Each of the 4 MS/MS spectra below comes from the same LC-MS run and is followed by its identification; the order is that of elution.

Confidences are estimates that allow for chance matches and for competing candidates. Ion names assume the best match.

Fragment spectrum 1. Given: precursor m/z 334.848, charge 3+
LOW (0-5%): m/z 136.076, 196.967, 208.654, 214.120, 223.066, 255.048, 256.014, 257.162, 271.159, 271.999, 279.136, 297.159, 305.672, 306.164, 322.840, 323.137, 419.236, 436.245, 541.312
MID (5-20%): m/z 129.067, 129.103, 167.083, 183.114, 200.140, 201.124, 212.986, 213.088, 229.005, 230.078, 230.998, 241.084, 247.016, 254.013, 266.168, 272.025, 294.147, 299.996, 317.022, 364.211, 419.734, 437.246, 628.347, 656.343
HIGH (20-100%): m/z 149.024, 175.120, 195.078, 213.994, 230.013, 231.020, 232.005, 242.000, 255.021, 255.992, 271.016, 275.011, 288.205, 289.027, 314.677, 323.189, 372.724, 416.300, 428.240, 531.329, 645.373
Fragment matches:
* 175.120 = y(1)
* 288.205 = y(2)
* 416.300 = y(3)
* 208.654 = y(3)++
* 531.329 = y(4)
* 266.168 = y(4)++
* 645.373 = y(5)
* 323.189 = y(5)++
* 372.724 = y(6)++
* 437.246 = y(7)++
* 200.140 = y(3)-NH3++
* 257.162 = y(4)-H2O++
* 628.347 = y(5)-NH3
* 314.677 = y(5)-NH3++
* 364.211 = y(6)-NH3++
* 428.240 = y(7)-H2O++
* 241.084 = b(2)-H2O
Proposed peptide: EEVNDKLR [0.99]
Formula: C41H71N13O16
Theoretical neutral mass: 1001.5142 Da
Order not fixed by the main ion series: none

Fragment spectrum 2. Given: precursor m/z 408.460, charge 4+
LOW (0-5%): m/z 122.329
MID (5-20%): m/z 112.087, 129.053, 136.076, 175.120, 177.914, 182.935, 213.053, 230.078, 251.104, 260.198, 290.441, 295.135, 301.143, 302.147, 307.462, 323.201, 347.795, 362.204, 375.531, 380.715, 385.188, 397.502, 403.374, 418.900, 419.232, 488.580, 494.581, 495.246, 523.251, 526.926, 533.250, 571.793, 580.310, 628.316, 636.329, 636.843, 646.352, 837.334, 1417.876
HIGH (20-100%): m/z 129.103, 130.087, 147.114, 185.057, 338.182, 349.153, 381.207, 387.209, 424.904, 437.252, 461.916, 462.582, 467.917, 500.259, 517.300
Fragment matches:
* 147.114 = y(1)
* 260.198 = y(2)
* 517.300 = y(4)
* 323.201 = y(5)++
* 380.715 = y(6)++
* 580.310 = y(9)++
* 387.209 = y(9)+++
* 424.904 = y(10)+++
* 467.917 = y(11)+++
* 230.078 = b(2)
* 129.103 = y(1)-H2O
* 130.087 = y(1)-NH3
* 571.793 = y(9)-NH3++
* 213.053 = b(2)-NH3
* 112.087 = imm R-NH3
Proposed peptide: DNELRENDKEQLK [0.99]
Formula: C66H111N21O27
Theoretical neutral mass: 1629.7958 Da
Order not fixed by the main ion series: D1-N2, R5-N7, E10-Q11

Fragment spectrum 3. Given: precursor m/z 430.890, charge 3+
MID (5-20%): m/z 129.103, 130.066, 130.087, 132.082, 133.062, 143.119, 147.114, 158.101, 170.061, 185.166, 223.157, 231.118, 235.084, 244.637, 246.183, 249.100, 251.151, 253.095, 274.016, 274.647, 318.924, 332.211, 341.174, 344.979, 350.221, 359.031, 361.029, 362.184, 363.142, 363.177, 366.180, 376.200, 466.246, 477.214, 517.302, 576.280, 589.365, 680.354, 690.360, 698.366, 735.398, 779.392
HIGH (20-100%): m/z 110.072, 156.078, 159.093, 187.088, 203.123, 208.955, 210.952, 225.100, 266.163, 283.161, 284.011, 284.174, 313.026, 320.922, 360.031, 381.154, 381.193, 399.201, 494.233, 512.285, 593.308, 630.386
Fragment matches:
* 147.114 = y(1)
* 284.174 = y(2)
* 399.201 = y(3)
* 512.285 = y(4)
* 698.366 = y(5)
* 381.154 = b(3)
* 593.308 = b(5)
* 779.392 = b(6)
* 129.103 = y(1)-H2O
* 130.087 = y(1)-NH3
* 266.163 = y(2)-H2O
* 341.174 = y(5)-NH3++
* 363.142 = b(3)-H2O
* 477.214 = b(4)-NH3
* 576.280 = b(5)-NH3
* 381.193 = b(6)-H2O++
* 223.157 = internal HL-CO
* 225.100 = internal N[+0.9840]H-CO
* 251.151 = internal HL
* 253.095 = internal N[+0.9840]H
* 350.221 = internal HLV
* 366.180 = internal LN[+0.9840]H
* 110.072 = imm H
* 159.093 = imm W
Proposed peptide: DQHLVWLN[+0.9840]HK [0.90]
Formula: C59H87N17O16
Theoretical neutral mass: 1289.6517 Da
Order not fixed by the main ion series: D1-H3, L4-V5

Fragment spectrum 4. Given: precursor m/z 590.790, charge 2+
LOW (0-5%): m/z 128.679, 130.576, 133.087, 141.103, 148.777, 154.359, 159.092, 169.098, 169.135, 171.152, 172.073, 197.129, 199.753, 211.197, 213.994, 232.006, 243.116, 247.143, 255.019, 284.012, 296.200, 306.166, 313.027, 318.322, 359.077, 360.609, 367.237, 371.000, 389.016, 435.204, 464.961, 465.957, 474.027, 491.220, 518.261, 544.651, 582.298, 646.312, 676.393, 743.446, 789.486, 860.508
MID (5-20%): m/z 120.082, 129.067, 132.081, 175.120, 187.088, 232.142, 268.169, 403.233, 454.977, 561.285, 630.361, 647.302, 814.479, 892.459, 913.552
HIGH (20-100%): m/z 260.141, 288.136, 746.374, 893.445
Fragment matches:
* 175.120 = y(1)
* 403.233 = y(3)
* 518.261 = y(4)
* 647.302 = y(5)
* 746.374 = y(6)
* 893.445 = y(7)
* 288.136 = b(2)
* 435.204 = b(3)
* 260.141 = a(2)
* 491.220 = internal FVED
* 120.082 = imm F
* 159.092 = imm W
Proposed peptide: TWFVEDIN[+0.9840]R [0.99]
Formula: C54H77N13O17
Theoretical neutral mass: 1179.5560 Da
Order not fixed by the main ion series: T1-W2, I7-N8

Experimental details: This sample is of Homo sapiens origin. For digestion, trypsin was used. The peptide ions were fragmented by HCD.